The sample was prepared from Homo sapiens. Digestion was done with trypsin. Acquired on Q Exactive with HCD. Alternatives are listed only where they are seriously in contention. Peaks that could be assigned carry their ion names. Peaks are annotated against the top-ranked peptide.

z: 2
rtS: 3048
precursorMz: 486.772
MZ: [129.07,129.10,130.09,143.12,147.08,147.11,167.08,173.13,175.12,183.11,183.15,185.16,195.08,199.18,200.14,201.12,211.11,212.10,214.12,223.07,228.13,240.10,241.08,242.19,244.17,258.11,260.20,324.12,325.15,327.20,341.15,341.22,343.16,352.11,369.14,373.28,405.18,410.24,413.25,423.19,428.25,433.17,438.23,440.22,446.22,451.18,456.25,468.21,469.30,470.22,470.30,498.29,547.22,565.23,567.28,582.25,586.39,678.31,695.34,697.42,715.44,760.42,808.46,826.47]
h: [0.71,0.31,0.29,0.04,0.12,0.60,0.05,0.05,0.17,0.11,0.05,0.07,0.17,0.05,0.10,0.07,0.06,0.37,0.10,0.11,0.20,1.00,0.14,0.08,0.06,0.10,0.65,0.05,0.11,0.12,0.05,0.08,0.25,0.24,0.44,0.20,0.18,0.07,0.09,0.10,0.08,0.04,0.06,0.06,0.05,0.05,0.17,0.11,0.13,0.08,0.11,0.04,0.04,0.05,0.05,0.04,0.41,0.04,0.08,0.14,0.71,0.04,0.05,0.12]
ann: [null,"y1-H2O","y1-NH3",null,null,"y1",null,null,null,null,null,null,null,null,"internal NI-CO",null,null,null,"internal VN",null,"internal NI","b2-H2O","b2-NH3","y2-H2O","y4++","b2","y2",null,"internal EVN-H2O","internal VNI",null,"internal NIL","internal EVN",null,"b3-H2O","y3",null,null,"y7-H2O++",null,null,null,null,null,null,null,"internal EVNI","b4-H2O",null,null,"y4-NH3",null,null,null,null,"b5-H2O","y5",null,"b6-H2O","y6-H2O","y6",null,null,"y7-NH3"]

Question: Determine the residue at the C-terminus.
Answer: K, lysine.

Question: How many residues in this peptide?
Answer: Residue count: 8.

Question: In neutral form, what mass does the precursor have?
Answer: Result 971.529 Da; calc: (m/z − 1.00728) × 2.

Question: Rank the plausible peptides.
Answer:
  EQEVNILK, near certain, 99%

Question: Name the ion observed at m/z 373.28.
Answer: The peak at m/z 373.28 is the ion y3, which here means the last 3 residues (ILK), charge 1+.